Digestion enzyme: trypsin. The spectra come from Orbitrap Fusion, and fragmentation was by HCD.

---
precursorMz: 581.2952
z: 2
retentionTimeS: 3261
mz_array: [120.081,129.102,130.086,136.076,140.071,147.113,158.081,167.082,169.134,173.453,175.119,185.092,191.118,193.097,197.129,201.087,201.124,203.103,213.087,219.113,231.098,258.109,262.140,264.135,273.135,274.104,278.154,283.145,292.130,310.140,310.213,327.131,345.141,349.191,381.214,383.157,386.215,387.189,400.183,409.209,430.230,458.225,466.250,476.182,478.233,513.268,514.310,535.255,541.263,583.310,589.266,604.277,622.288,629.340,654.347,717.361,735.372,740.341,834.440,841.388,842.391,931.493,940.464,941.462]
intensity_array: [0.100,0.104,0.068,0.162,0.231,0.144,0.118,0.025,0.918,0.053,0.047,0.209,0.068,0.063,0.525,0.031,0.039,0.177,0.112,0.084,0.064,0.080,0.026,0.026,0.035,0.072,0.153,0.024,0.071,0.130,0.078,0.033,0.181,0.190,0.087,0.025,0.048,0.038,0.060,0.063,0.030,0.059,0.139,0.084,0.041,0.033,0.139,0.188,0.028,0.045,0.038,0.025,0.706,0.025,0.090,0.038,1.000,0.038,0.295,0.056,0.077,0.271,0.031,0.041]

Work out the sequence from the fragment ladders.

Precursor record: m/z 581.2952 | charge 2+ | neutral mass 1160.576 Da.

The y ions, taken from the C-terminus, build up from water plus a proton (19.018):
y1 147.113: +128.095 = K
y2 278.154: +131.041 = M
y3 349.191: +71.037 = A
y4 478.233: +129.042 = E
y5 535.255: +57.022 = G
y6 622.288: +87.033 = S
y7 735.372: +113.084 = L/I
y8 834.440: +99.068 = V
y9 931.493: +97.053 = P
From the end of the y ladder to the whole peptide (MH+): 230.09 = a mass that would fit E + T, or M + V

Reading, N- to C-terminus: <230.09>PVLSGEAMK (unresolved stretches are given as masses). L = Leu or Ile.

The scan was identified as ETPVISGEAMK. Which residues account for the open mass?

- ET: calculated 230.090, observed 230.09
Whole peptide: calculated 1160.575 Da, measured 1160.576.

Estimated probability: 99%
Annotation: 129.102 y(1)-H2O | 130.086 y(1)-NH3 | 147.113 y(1) | 169.134 internal PV-CO | 197.129 internal PV | 201.087 internal EA | 201.124 internal IS | 203.103 a(2) | 213.087 b(2)-H2O | 231.098 b(2) | 258.109 internal GEA | 274.104 internal SGE | 278.154 y(2) | 310.140 b(3)-H2O | 310.213 internal PVI | 345.141 internal SGEA | 349.191 y(3) | 387.189 internal ISGE | 409.209 b(4)-H2O | 466.250 y(9)²⁺ | 478.233 y(4) | 535.255 y(5) | 583.310 internal PVISGE | 604.277 y(6)-H2O | 622.288 y(6) | 717.361 y(7)-H2O | 735.372 y(7) | 834.440 y(8) | 931.493 y(9)